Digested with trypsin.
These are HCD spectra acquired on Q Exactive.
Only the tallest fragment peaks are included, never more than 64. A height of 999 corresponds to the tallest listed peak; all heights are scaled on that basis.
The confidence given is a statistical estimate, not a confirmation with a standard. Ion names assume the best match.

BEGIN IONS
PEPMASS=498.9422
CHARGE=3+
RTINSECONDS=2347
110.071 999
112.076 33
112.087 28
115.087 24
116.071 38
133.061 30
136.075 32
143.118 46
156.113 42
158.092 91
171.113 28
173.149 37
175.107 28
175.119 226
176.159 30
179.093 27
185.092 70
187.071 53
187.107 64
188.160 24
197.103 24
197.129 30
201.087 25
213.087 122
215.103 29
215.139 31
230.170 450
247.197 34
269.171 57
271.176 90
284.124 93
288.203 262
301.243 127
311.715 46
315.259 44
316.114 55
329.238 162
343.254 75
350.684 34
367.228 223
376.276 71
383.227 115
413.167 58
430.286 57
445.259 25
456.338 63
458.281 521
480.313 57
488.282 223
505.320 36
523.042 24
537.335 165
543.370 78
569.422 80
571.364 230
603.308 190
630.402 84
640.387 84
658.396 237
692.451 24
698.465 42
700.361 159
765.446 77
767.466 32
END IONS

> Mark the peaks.
m/z 175.119: y1 +R
m/z 288.203: y2 +L
m/z 488.282: y4 +AE
m/z 603.308: y5 +D
m/z 700.361: y6 +P
m/z 350.684: y6++
m/z 329.238: b1 +(tmt)-V
m/z 458.281: b2 +E
m/z 571.364: b3 +L
m/z 658.396: b4 +S
m/z 158.092: y1-NH3
m/z 271.176: y2-NH3
m/z 640.387: b4-H2O
m/z 301.243: a1
m/z 430.286: a2
m/z 543.370: a3
m/z 630.402: a4
m/z 185.092: int PD-CO
m/z 187.071: int DA
m/z 201.087: int AE
m/z 213.087: int PD
m/z 284.124: int PDA
m/z 316.114: int DAE
m/z 413.167: int PDAE
m/z 110.071: H immonium
m/z 112.087: R-NH3 immonium
m/z 230.170: cleaved tag

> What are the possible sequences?
(tmt)-VELSHPDAELR
Match confidence: high, 99%

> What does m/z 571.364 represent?
The annotation at m/z 571.364 is b3, which stands for the first 3 residues (VEL), charge 1+.

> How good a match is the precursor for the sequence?
m/z (calc) = 498.9420; error = +0.5 ppm.

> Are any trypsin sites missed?
Count: 0.

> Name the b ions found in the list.
b1, b2, b3 and b4.